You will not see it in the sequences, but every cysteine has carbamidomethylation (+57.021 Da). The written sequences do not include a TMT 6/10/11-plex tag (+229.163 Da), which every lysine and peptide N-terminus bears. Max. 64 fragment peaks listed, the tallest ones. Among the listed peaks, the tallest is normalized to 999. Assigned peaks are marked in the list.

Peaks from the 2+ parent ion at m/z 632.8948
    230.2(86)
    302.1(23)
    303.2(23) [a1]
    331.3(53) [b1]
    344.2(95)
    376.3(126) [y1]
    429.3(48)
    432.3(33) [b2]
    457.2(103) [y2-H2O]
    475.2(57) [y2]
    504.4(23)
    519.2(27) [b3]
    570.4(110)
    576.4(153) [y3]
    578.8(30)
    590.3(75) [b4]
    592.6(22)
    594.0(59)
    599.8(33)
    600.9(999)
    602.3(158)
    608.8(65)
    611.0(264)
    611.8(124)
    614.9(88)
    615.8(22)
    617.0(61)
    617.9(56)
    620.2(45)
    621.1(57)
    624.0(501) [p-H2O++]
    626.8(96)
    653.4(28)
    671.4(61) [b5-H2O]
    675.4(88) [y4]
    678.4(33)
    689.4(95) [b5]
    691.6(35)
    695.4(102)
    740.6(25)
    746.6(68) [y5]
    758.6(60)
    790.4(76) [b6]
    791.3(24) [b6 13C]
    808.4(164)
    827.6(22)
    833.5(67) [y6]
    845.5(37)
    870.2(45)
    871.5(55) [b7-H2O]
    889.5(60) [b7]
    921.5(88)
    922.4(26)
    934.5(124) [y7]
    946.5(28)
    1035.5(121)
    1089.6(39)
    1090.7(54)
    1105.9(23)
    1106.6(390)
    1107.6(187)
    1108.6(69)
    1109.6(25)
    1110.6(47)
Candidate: TTSAVTVK
Match probability: 99%
Alternatives: none
Precursor error: -4.2 ppm
Matched intensity: 31%
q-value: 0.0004
Neutral mass: 1263.775 Da
Order not shown by the fragments: none

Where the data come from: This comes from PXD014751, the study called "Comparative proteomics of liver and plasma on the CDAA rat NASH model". The sample originates from Rattus norvegicus. Sample conditions: strain: Han Wistar (RjHan:WI); time: 12 weeks on diet; diet: CDAA and CSAA animals mixed in one TMT plex. Proteolysis: trypsin. Tandem mass spectra were obtained on Orbitrap Fusion Lumos by means of CID fragmentation. The fragment scans are low resolution (about ±0.5 m/z).